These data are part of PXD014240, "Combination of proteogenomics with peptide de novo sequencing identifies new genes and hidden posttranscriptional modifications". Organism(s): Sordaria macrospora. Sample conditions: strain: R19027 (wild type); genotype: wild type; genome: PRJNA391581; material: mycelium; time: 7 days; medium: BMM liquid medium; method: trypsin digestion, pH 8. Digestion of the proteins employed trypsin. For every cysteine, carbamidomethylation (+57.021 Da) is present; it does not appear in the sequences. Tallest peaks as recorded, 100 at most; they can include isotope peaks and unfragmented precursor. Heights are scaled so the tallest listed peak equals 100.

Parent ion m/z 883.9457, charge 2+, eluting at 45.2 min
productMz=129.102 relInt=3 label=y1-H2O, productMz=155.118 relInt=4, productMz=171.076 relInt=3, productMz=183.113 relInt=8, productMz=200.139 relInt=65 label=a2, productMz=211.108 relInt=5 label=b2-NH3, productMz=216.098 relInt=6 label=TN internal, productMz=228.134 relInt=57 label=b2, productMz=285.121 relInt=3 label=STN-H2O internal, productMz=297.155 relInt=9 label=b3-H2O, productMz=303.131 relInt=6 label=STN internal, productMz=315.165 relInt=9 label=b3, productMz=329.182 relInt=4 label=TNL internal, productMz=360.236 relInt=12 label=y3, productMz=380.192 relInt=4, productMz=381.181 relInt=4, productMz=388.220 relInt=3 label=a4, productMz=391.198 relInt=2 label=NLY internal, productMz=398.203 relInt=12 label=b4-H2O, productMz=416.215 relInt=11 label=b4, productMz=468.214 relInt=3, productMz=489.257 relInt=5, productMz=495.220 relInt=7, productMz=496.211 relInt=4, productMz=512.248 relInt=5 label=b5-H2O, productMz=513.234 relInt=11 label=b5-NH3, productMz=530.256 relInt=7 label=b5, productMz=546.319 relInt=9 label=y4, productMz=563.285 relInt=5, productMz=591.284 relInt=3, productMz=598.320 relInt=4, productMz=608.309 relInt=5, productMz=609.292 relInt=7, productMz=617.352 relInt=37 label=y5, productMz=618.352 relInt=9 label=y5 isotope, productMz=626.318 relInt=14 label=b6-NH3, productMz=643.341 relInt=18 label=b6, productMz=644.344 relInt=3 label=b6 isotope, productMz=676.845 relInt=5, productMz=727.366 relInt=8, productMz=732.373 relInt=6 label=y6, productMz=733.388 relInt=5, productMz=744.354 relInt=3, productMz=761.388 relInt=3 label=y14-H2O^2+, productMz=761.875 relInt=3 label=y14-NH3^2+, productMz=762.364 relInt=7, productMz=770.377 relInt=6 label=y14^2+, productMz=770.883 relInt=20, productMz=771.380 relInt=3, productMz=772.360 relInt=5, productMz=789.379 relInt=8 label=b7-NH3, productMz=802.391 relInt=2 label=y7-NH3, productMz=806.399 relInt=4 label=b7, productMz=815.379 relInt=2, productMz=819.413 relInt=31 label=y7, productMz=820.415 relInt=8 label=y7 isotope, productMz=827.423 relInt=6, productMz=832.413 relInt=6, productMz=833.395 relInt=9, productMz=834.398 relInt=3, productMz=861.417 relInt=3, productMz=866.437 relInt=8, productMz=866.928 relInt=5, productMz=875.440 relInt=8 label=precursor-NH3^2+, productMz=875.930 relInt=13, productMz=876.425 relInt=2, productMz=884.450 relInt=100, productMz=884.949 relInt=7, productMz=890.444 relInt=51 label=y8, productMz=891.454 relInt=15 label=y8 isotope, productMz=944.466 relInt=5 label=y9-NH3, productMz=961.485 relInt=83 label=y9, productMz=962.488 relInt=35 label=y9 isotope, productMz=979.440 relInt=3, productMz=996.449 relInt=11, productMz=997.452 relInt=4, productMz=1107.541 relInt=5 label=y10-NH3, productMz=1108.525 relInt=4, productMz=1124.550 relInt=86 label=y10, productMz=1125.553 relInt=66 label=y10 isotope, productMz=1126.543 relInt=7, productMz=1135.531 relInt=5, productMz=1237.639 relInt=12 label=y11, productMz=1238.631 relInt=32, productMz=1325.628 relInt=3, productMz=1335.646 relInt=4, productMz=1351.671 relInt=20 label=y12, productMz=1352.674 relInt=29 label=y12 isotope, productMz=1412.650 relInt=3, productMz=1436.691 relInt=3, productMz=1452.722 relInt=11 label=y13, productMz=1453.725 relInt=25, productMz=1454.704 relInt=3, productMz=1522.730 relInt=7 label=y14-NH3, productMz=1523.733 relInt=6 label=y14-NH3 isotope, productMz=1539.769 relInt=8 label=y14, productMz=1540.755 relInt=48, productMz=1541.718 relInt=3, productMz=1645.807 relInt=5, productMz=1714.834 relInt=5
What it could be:
  NLSTNLYAASDAWGRK (near certain, 99%)
Modifications: none
Molecular formula: C77H119N23O25
Monoisotopic mass: 1765.8747 Da
Error: +1.2 ppm
Cleavages seen: 12 of 15
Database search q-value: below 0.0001
Source protein: Dihydroneopterin aldolase/epimerase domain-containing protein (SMACR_04808, A0A8S8ZRG6)
Residues: 26-41
Order not shown by the fragments: N1-L2, G14-K16